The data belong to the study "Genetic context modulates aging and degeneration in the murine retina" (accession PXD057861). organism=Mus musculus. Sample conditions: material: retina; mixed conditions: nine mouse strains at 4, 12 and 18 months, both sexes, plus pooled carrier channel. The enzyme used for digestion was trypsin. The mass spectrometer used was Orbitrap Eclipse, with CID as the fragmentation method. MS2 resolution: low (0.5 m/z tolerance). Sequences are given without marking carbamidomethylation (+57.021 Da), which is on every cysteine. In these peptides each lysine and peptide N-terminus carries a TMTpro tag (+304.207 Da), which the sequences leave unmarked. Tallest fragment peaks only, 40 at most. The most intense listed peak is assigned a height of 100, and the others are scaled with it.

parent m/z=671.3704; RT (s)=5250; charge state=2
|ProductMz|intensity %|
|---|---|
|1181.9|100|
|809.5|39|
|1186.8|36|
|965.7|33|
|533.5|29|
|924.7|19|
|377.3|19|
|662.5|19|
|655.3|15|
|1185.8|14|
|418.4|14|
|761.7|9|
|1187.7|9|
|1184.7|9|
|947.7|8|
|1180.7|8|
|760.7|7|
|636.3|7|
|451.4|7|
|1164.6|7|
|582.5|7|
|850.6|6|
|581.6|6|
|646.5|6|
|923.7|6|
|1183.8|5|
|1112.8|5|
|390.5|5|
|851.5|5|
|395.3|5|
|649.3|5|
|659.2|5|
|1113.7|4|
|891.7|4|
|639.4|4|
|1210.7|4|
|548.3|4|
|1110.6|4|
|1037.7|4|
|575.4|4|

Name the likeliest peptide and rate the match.
LDIGFDTTR (confidence 0.99)

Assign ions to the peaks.
y3: 377.3
a1: 390.5
b1: 418.4
b2: 533.5
y5: 639.4
b3: 646.5
parent-H2O^2: 662.5
y7: 809.5
b5: 850.6
y8: 924.7
b6-H2O: 947.7
b6: 965.7